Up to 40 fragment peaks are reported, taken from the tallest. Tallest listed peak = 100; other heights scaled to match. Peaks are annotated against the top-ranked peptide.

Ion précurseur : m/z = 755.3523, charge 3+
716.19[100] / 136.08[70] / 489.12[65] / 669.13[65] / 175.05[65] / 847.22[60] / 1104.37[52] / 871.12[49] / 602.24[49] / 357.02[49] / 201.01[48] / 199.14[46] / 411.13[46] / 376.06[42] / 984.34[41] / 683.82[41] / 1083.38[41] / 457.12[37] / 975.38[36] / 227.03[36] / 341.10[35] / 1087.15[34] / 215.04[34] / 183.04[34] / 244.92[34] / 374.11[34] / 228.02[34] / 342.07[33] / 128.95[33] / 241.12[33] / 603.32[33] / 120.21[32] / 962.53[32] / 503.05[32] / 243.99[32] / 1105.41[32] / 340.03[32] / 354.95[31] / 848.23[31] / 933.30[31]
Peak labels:
175.05,y1
183.04,b2-H2O
201.01,b2
376.06,y3
489.12,y4
602.24,y5
716.19,y6
847.22,y7
848.23,y7 isotope
933.30,b8
975.38,y8
1104.37,y9
1105.41,y9 isotope
What it could be:
  LSEDEETEVQEQMNLLNSR (prob. 99%)
Mass error: +3.4 ppm | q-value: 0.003 | Protein match: Dystrophin (DMD, P11532) | Location: 412-430 | Organism: Homo sapiens | Precursor neutral mass: 2263.035 Da | Order not fixed by the main ion series: L1-S2, E3-E8, V9-Q10, N17-S18

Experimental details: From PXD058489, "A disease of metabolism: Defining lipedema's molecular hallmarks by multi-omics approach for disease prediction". The sample under study is from Homo sapiens. Experimental condition: run type: fraction series; material: subcutaneous adipose tissue; fraction: gel slice 1. Cleaved with trypsin. Measurements were performed with Orbitrap Fusion Lumos as the instrument. The fragment scans are low resolution (about ±0.5 m/z).